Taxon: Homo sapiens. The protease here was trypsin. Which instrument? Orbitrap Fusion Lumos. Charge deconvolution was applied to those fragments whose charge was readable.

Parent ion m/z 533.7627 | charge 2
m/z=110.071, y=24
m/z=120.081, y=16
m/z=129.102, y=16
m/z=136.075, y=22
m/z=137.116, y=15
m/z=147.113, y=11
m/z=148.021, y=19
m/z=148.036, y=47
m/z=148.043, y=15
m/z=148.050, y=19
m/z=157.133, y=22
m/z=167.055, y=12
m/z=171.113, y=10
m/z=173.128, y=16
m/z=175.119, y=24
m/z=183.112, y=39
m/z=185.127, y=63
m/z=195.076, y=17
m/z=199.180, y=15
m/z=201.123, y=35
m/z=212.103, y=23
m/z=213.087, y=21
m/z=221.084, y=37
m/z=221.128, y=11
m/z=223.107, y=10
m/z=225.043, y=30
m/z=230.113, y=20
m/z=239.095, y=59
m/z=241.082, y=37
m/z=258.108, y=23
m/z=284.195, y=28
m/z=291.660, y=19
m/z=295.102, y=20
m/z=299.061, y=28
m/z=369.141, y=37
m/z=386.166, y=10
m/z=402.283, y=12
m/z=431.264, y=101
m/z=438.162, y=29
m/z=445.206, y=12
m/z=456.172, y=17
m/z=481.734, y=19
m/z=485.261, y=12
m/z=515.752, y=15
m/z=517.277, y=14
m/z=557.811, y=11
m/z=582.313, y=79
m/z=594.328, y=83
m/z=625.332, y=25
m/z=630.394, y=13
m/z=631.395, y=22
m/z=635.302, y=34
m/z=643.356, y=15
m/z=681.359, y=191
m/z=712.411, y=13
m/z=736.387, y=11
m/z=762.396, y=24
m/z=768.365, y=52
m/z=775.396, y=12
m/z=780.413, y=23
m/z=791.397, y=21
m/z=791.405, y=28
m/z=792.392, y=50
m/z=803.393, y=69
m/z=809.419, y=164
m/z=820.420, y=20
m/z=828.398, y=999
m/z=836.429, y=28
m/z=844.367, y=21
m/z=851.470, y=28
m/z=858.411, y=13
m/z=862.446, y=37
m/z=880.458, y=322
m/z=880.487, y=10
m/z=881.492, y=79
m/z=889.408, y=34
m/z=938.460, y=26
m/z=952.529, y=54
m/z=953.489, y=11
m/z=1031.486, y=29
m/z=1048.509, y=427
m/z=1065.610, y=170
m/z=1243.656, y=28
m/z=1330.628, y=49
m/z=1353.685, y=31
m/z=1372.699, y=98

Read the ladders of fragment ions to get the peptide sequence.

Neutral mass 1065.511 Da (precursor m/z 533.7627, 2+).

y fragments, read from the C-terminus, starting with one water and one proton (19.018):
y1 185.127: +166.109 = R(+10.01)
y2 284.195: +99.068 = V
y3 431.264: +147.069 = F
y4 594.328: +163.064 = Y
y5 681.359: +87.031 = S
y6 809.419: +128.060 = Q
y7 938.460: +129.041 = E
Intact peptide (MH+) less the final y ion: 128.06 = Q

b-ion ladder, read starting at the N-terminus, from a single proton (1.007):
b2 258.108: +257.101 = a gap that could be A + W, or C(+57.02) + P, or E + Q
b3 386.166: +128.058 = Q

The peptide matched here is QEQSYFVR(+10.01); its mass is calculated as 1065.512 Da.

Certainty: 99%
Interpreted peaks:
  185.127 y1
  284.195 y2
  431.264 y3
  594.328 y4
  681.359 y5
  809.419 y6
  938.460 y7
  258.108 b2
  386.166 b3
  791.405 y6-H2O
  792.392 y6-NH3
  241.082 b2-NH3
  369.141 b3-NH3
  456.172 b4-NH3
  230.113 a2
  120.081 imm F
  136.075 imm Y